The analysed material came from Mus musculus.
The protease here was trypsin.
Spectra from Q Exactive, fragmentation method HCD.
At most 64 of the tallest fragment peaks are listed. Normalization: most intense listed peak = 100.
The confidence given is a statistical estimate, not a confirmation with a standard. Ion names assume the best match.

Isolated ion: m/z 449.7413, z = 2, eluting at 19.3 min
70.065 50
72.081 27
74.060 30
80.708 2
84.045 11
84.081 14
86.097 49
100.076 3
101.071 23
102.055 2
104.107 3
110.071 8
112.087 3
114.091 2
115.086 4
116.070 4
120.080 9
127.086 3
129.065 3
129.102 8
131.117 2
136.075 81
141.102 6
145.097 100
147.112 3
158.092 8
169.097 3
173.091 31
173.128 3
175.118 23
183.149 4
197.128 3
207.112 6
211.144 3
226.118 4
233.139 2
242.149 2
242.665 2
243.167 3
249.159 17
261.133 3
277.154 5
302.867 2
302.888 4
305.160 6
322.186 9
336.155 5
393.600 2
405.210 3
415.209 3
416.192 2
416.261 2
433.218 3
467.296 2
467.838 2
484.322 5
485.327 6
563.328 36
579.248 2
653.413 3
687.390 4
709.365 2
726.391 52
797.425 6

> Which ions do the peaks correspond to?
175.12 y1 +R, 322.19 y2 +F, 563.33 y4 +LQ, 726.39 y5 +Y, 797.43 y6 +A, 173.09 b2 +TA, 336.16 b3 +Y, 158.09 y1-NH3, 305.16 y2-NH3, 433.22 y3-NH3, 709.37 y5-NH3, 74.06 a1, 145.10 a2, 242.15 int. LQ, 249.16 int. YL-CO, 277.15 int. YL, 405.21 int. YLQ, 84.05 imm. Q-NH3, 86.10 imm. L/I, 101.07 imm. Q, 112.09 imm. R-NH3, 120.08 imm. F, 136.08 imm. Y

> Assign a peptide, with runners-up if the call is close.
TAYLQFR
P(correct): 99%
Alternative assignments: n/a

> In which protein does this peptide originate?
Carnitine O-acetyltransferase (Crat, P47934), residues 105 to 111.

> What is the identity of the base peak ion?
m/z 145.097 = a2; the first 2 residues (TA), charge 1+, minus CO.

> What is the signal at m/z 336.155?
m/z 336.155 is labelled b3, which refers to the first 3 residues (TAY), charge 1+.

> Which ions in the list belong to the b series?
b2 and b3.